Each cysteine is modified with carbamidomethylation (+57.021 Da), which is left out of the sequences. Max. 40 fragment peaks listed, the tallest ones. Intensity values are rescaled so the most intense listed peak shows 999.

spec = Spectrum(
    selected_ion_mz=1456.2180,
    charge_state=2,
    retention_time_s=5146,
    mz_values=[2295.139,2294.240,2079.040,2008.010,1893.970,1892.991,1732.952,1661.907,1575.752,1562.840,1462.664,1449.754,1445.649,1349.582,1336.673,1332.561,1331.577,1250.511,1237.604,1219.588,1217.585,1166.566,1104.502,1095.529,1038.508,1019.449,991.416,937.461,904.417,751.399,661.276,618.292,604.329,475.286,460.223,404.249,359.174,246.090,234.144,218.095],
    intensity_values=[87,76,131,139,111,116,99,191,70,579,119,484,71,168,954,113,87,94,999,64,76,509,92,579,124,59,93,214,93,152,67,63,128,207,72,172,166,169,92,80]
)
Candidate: NMITGTSQADCAVLIVAAGTGEFEAGISK
Confidence: 0.99
Modified residues: only the fixed ones
Molecular formula: C123H203N33O44S2
Calculated mass: 2910.4103 Da
Mass error: +3.8 ppm
Cleavages seen: 22 of 28
Precursor neutral mass: 2910.421 Da
Order taken from the database: N1-M2, G5-T6, S7-Q8, G21-E22, G26-I27, S28-K29
Marked peaks: y(13) 1237.604; y(14) 1336.673; y(11) 1095.529; y(16) 1562.840; y(12) 1166.566; y(15) 1449.754; y(9) 937.461; y(5) 475.286; y(17) 1661.907; y(4) 404.249; b(2) 246.090; b(13) 1349.582; b(3) 359.174; y(7) 751.399; y(20) 2008.010; y(21) 2079.040; y(6) 604.329; y(10) 1038.508; b(14) 1462.664; y(19) 1892.991; b(13)-NH3 1332.561; y(18) 1732.952; b(12) 1250.511; b(9) 904.417; y(2) 234.144; b(13)-H2O 1331.577; a(2) 218.095; b(4) 460.223; b(14)-NH3 1445.649; b(15) 1575.752; y(13)-H2O 1219.588; b(6) 618.292; b(10) 1019.449

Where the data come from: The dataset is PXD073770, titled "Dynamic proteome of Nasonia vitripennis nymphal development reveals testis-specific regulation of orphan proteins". The analysed material came from Nasonia vitripennis. For digestion, trypsin was used. The instrument in this experiment was Q Exactive HF.